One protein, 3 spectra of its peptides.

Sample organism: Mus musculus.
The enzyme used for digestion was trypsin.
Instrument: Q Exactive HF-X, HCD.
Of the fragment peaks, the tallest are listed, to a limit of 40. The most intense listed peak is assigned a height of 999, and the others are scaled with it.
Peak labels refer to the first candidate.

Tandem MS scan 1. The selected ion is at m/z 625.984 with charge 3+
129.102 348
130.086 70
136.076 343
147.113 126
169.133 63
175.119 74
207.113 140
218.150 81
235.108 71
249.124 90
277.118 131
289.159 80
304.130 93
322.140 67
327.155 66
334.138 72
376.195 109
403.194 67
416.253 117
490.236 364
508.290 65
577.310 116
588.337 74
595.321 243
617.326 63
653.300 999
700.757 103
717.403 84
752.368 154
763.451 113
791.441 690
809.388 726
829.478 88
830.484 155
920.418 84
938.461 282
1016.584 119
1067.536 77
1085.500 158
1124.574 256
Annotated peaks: y1 at 175.12 | y3 at 376.20 | y4 at 490.24 | y5 at 653.30 | y5^2 at 327.16 | y6 at 752.37 | y7 at 809.39 | y9 at 1085.50 | b5 at 508.29 | b6 at 595.32 | b8 at 791.44 | b11 at 1124.57 | y8-18 at 920.42 | b6-18 at 577.31 | b6-18^2 at 289.16 | internal FE-28 at 249.12 | internal FE at 277.12 | internal FEG at 334.14 | imm(Y) at 136.08
Putative IDs:
1. KGPPQSPVFEGVYNNSR - 99%

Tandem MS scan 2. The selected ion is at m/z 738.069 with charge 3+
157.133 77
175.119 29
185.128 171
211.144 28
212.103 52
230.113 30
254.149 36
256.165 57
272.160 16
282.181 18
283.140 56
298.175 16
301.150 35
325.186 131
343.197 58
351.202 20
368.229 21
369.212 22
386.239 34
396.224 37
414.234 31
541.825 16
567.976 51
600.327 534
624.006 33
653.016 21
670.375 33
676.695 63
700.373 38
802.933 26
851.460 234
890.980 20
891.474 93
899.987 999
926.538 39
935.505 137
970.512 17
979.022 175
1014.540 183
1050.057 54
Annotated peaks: y1 at 175.12 | y10 at 926.54 | y11^2 at 541.83 | y13^2 at 670.38 | y15^2 at 802.93 | y16^2 at 851.46 | y17^2 at 899.99 | y18^2 at 935.51 | y19^2 at 979.02 | y19^3 at 653.02 | y20^2 at 1014.54 | y20^3 at 676.70 | y21^2 at 1050.06 | y21^3 at 700.37 | b2 at 185.13 | b3 at 256.17 | b4 at 343.20 | b5 at 414.23 | y17-18^2 at 890.98 | y17-17^2 at 891.47 | y19-17^2 at 970.51 | b4-18 at 325.19 | b5-18 at 396.22 | a2 at 157.13 | a5 at 386.24 | internal AAS-18 at 212.10 | internal AAS at 230.11 | internal AASA at 301.15
Putative IDs:
1. LAASAPPQHQERPGAVAIGSVR - 99%

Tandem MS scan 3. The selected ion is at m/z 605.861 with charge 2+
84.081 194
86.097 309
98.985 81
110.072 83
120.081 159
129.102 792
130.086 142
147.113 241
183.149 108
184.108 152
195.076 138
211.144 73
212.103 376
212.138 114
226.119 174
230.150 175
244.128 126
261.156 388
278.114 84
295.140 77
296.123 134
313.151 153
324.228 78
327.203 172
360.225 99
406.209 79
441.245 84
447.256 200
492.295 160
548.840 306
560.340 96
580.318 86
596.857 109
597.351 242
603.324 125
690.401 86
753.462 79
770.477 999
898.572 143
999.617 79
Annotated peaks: y1 at 147.11 | y2 at 261.16 | y3 at 360.23 | y4 at 447.26 | y5 at 560.34 | y7 at 770.48 | y8 at 898.57 | y9 at 999.62 | y10^2 at 548.84 | b2 at 212.10 | b3 at 313.15 | b4 at 441.25 | y1-18 at 129.10 | y1-17 at 130.09 | y2-17 at 244.13 | b2-17 at 195.08 | b3-18 at 295.14 | b3-17 at 296.12 | a2 at 184.11 | p-18^2 at 596.86 | p-17^2 at 597.35 | internal PL-28 at 183.15 | internal PL at 211.14 | internal TK-18 at 212.14 | internal TK at 230.15 | internal PLL at 324.23 | internal PTK at 327.20 | imm(K-17) at 84.08 | imm(L/I) at 86.10
Putative IDs:
1. NPTKPLLSVNK - 99%

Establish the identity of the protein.
Ataxin-2-like protein (Atxn2l, Q7TQH0).

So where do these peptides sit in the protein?
LAASAPPQHQERPGAVAIGSVR (77-98), KGPPQSPVFEGVYNNSR (104-120), NPTKPLLSVNK (670-680).

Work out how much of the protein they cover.
5% of the sequence (50 out of 1049 residues).